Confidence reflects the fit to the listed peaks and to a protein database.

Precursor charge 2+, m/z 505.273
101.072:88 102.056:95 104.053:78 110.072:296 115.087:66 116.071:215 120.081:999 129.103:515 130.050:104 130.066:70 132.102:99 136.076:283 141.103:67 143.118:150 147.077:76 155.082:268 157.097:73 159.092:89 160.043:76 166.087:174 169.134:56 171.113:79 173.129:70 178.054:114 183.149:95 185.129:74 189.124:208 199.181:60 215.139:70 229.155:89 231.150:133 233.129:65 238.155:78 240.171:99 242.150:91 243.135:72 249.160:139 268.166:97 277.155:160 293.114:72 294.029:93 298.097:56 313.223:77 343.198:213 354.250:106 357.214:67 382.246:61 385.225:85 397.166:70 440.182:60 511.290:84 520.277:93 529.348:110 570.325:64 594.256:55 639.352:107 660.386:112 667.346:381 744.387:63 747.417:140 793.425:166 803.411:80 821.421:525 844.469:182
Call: KVEYFPGIG - 99%
PTMs: none
Explained intensity: 39%
Bonds covered: 4 of 8
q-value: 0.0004
Protein match: Xylose isomerase (BOX15_Mlig003580g1, A0A267GIP4)
Location: 4-12
Organism: Macrostomum lignano
Neutral mass: 1008.531 Da
Matched peaks: 102.06 imm. E; 120.08 imm. F; 136.08 imm. Y; 171.11 y2-H2O; 189.12 y2; 268.17 internal PGI; 343.20 y4; 357.21 b3; 440.18 internal EYF; 520.28 b4; 639.35 a5; 667.35 b5; 793.43 a7; 803.41 b7-H2O; 821.42 b7

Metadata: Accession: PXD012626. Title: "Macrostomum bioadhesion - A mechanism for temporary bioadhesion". Material from Macrostomum lignano was analysed. Footprint, tail tissue or PNA pull-down proteins reduced (DTT), alkylated (iodoacetamide), digested with trypsin, chymotrypsin, V8, LysC or LysN, ZipTip C18 cleanup; nano-HPLC C18 column coupled to Q Exactive. Conditions of this sample: strain: DV1; material: tail tissue; extract: deglycosylated. Digestion protease: Lys-N. Acquired on Q Exactive with HCD.